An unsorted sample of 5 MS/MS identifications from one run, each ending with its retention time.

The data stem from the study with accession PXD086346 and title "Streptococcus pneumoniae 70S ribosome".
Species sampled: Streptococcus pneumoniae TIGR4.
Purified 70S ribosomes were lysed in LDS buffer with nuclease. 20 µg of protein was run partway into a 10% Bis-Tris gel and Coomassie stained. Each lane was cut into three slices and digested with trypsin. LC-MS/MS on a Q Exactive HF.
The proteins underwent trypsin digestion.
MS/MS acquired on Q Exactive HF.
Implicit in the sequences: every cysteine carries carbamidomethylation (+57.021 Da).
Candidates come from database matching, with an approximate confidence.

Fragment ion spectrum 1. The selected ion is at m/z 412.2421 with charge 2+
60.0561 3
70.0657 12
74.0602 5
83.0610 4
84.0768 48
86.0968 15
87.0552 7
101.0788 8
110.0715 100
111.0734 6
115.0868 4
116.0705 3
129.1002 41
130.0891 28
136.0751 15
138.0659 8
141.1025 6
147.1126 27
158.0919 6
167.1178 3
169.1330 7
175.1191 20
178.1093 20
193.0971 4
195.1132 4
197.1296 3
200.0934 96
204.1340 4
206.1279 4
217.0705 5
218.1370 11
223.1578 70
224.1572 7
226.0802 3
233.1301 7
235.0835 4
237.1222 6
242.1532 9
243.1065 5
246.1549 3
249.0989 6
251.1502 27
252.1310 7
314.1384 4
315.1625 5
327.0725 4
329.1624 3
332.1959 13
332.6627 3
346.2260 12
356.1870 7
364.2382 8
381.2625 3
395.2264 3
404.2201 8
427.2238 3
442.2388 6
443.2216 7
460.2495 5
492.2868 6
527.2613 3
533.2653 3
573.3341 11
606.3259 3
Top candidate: HIIQNAK
Confidence: near certain
Annotated peaks:
  86.0968 imm(L/I)
  87.0552 imm(N)
  110.0715 imm(H)
  111.0734 imm(H) 13C
  147.1126 y1
  223.1578 a2
  251.1502 b2
  315.1625 y3-NH3
  332.1959 y3
  346.2260 b3-H2O
  364.2382 b3
  442.2388 y4-H2O
  443.2216 y4-NH3
  460.2495 y4
  492.2868 b4
  573.3341 y5
  606.3259 b5
Retention time: 12.6 min

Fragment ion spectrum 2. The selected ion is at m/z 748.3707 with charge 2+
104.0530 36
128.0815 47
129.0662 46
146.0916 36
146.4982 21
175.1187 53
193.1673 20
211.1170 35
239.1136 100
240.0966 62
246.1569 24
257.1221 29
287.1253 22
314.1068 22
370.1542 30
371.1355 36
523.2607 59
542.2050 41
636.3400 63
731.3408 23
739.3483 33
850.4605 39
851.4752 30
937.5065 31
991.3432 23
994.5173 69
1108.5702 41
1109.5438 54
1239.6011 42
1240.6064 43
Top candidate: QQMNGSTLLNYAR
Confidence: near certain
Annotated peaks:
  104.0530 imm(M)
  175.1187 y1
  239.1136 b2-H2O
  240.0966 b2-NH3
  246.1569 y2
  257.1221 b2
  370.1542 b3-H2O
  371.1355 b3-NH3
  523.2607 y4
  542.2050 b5-NH3
  636.3400 y5
  937.5065 y8
  994.5173 y9
  1108.5702 y10
  1239.6011 y11
  1240.6064 y11 13C
Retention time: 60.4 min

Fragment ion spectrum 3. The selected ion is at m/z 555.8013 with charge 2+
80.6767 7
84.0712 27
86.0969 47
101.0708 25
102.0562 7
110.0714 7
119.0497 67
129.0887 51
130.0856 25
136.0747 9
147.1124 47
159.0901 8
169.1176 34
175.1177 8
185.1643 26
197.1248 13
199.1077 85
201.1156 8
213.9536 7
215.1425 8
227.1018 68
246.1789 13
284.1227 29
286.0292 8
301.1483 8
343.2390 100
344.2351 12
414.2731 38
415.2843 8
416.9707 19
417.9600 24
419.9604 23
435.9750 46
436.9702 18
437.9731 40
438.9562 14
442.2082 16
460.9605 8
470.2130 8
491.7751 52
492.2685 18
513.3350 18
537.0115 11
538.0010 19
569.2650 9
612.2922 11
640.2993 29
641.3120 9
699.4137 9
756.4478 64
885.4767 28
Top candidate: GAPEGWVAPVK
Confidence: near certain
Annotated peaks:
  101.0708 a2
  102.0562 imm(E)
  130.0856 y1-NH3
  147.1124 y1
  159.0901 imm(W)
  246.1789 y2
  284.1227 internal PEG
  343.2390 y3
  414.2731 y4
  491.7751 y9^2
  513.3350 y5
  699.4137 y6
  756.4478 y7
  885.4767 y8
Retention time: 52.6 min

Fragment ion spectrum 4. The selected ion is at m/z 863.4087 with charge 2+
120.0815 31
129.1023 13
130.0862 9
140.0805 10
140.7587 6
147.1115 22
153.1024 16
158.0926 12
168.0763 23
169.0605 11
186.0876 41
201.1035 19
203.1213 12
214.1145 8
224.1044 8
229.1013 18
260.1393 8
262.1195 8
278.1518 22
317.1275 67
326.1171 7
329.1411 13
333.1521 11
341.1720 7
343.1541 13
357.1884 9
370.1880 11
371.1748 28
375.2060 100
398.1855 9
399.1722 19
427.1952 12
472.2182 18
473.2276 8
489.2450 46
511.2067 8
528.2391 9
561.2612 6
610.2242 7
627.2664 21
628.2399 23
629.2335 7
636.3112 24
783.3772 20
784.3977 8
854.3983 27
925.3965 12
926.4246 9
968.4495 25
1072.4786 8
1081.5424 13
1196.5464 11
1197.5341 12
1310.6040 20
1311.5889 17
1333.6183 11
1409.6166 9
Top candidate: QGMVNDLNAFFNPMK
Confidence: near certain
Annotated peaks:
  120.0815 imm(F)
  129.1023 y1-H2O
  130.0862 y1-NH3
  147.1115 y1
  158.0926 a2
  168.0763 b2-H2O
  169.0605 b2-NH3
  186.0876 b2
  260.1393 y2-H2O
  278.1518 y2
  317.1275 b3
  329.1411 internal VND
  333.1521 internal NAF
  375.2060 y3
  398.1855 b4-H2O
  399.1722 b4-NH3
  472.2182 y4-NH3
  489.2450 y4
  628.2399 b6-NH3
  636.3112 y5
  783.3772 y6
  854.3983 precursor-H2O^2
  925.3965 b9-H2O
  968.4495 y8
  1072.4786 b10-H2O
  1081.5424 y9
  1196.5464 y10
  1310.6040 y11
Retention time: 84.6 min

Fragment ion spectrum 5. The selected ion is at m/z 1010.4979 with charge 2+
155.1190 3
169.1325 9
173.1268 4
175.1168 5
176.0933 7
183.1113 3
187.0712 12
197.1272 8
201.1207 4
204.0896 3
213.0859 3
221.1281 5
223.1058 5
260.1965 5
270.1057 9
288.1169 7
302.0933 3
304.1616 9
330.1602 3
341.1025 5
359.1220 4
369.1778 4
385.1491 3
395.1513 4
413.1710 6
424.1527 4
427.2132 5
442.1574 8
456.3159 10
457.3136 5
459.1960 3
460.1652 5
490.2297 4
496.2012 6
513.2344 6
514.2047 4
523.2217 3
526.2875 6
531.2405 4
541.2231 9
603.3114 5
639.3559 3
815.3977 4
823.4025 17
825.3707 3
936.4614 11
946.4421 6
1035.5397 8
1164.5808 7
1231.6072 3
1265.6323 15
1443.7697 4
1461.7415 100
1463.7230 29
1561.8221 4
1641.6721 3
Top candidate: GDGETVPVTEVIGYLGEER
Confidence: near certain
Annotated peaks:
  169.1325 internal VP-CO
  173.1268 internal TV-CO
  175.1168 y1
  183.1113 internal TV-H2O
  187.0712 internal GE
  197.1272 internal VP
  201.1207 internal TV
  270.1057 internal GET-H2O
  288.1169 internal GET
  304.1616 y2
  341.1025 b4-H2O
  359.1220 b4
  442.1574 b5-H2O
  460.1652 b5
  490.2297 y4
  526.2875 internal PVTEV
  541.2231 b6-H2O
  603.3114 y5
  823.4025 y7
  936.4614 y8
  1035.5397 y9
  1164.5808 y10
  1265.6323 y11
  1443.7697 y13-H2O
  1461.7415 y13
Retention time: 81.6 min